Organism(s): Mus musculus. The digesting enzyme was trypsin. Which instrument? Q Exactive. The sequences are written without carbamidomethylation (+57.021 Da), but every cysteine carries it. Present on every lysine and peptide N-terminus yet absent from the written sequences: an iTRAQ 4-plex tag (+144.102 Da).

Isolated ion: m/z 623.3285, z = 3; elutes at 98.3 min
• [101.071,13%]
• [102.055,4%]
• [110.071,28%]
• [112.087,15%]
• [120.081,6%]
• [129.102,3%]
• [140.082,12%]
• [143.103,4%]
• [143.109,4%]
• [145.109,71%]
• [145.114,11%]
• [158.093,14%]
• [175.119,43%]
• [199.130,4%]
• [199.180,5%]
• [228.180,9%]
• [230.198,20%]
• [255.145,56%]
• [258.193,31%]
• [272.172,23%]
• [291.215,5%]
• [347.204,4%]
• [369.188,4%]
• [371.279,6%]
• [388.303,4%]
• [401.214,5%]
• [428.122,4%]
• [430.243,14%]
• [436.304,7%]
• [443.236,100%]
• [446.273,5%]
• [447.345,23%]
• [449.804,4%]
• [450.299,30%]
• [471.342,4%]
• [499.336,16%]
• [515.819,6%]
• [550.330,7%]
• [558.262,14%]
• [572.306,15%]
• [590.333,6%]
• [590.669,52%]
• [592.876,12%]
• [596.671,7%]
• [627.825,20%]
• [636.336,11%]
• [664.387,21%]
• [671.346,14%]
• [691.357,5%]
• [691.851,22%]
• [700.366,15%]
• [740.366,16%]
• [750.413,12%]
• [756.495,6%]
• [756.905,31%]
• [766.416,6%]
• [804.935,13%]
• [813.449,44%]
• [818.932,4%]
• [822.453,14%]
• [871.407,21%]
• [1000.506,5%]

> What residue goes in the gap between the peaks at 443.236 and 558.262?
A difference of 115.026 is observed; it matches aspartate (D), residue mass 115.027.

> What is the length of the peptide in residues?
13 residues in total.

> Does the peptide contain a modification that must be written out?
Yes. Modification(s): phosphorylation on S7.

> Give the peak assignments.
175.119: y1+; 272.172: y2+; 443.236: y4+; 558.262: y5+; 671.346: y6+; 258.193: b1+; 371.279: b2+; 499.336: b3+; 450.299: b5++; 515.819: b6++; 158.093: y1-NH3+; 255.145: y2-NH3+; 369.188: y3-NH3+; 740.366: y7-H3PO4+; 871.407: y8-H3PO4+; 572.306: y9-H3PO4++; 636.336: y10-H3PO4++; 700.366: y11-H3PO4++; 756.905: y12-H3PO4++; 550.330: b7-H3PO4++; 664.387: b9-H3PO4++; 230.198: a1+; 471.342: a3+; 590.669: precursor-H3PO4+++; 101.071: Q immonium; 112.087: R-NH3 immonium; 145.109: intact tag

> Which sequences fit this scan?
LLQQKMS(+79.97)LDGNPR
Confidence: secure, 99%

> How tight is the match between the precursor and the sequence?
Theoretical m/z 623.3283; mass error +0.3 ppm.

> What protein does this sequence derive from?
SPATS2-like protein (Spats2l, Q91WJ7), residues 153 to 165.